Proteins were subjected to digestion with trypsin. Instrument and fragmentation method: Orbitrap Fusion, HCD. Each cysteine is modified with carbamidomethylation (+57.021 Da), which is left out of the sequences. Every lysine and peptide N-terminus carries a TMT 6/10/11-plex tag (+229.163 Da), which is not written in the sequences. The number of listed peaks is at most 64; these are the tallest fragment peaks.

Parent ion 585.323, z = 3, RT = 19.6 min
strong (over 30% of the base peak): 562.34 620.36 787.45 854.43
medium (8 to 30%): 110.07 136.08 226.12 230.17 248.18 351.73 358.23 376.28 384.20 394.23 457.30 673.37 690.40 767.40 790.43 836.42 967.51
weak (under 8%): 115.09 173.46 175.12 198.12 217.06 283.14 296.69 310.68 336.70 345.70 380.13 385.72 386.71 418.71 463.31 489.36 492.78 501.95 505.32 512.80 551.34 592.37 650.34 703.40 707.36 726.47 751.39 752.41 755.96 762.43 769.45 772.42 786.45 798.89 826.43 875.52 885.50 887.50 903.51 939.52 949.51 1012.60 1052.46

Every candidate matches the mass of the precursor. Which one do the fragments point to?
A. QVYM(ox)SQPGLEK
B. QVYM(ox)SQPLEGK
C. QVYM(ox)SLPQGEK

C, which is QVYM(ox)SLPQGEK. Matched b and y fragment ions: 7 for A, 7 for B and 13 for C.

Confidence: 99%
What each peak is: 136.08: imm Y; 198.12: PQ-CO internal; 226.12: PQ internal; 230.17: intact tag; 283.14: PQG internal; 336.70: y4-H2O++; 345.70: y4++; 358.23: b1; 376.28: y1; 385.72: y5-NH3++; 394.23: y5++; 457.30: b2; 505.32: y2; 562.34: y3; 592.37: a3; 620.36: b3; 673.37: y4-NH3; 690.40: y4; 703.40: b4-CH4SO; 767.40: b4; 787.45: y5; 790.43: b5-CH4SO; 826.43: a5; 836.42: b5-H2O; 854.43: b5; 903.51: b6-CH4SO; 939.52: a6; 949.51: b6-H2O; 967.51: b6